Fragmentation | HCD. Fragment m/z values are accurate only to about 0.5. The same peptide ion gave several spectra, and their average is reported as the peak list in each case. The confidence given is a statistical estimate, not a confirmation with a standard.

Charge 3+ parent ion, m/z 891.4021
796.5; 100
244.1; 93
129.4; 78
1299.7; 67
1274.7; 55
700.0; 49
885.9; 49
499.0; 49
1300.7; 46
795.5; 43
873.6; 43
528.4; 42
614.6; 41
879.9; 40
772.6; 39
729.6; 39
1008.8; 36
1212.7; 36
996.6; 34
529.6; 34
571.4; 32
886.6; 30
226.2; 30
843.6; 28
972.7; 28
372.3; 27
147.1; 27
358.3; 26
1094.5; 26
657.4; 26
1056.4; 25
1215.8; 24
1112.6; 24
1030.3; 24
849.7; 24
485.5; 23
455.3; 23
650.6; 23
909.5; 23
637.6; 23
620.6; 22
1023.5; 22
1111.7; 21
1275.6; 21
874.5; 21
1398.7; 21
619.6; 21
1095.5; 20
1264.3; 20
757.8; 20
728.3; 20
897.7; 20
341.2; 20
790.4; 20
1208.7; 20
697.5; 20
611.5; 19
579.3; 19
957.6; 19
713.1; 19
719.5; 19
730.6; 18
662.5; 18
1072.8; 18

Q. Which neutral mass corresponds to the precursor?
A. 2671.184 Da, which is the difference m/z − 1.00728 multiplied by 3.

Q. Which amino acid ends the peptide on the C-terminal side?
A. Lysine, symbol K.

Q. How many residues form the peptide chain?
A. Number of residues: 24.

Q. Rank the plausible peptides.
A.
#1 KQDLEDNNTTDVSTDSHDEGLNPK (confidence 99%)

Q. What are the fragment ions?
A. 147.1 -> y1; 244.1 -> y2; 358.3 -> y3; 528.4 -> y5; 657.4 -> y6; 772.6 -> y7; 909.5 -> y8; 455.3 -> y8(2+); 996.6 -> y9; 499.0 -> y9(2+); 1111.7 -> y10; 1212.7 -> y11; 1299.7 -> y12; 650.6 -> y12(2+); 1398.7 -> y13; 700.0 -> y13(2+); 757.8 -> y14(2+); 972.7 -> y18(2+); 1030.3 -> y19(2+); 1208.7 -> y22(2+); 372.3 -> b3; 485.5 -> b4; 614.6 -> b5; 729.6 -> b6; 843.6 -> b7; 957.6 -> b8; 1274.7 -> b11; 1008.8 -> b18(2+); 873.6 -> b16-H2O(2+); 129.4 -> b2(2+) or y1-H2O; 1094.5 -> y20(2+) or y10-NH3; 730.6 -> b6 iso1; 1275.6 -> b11 iso1; 1300.7 -> y12 iso1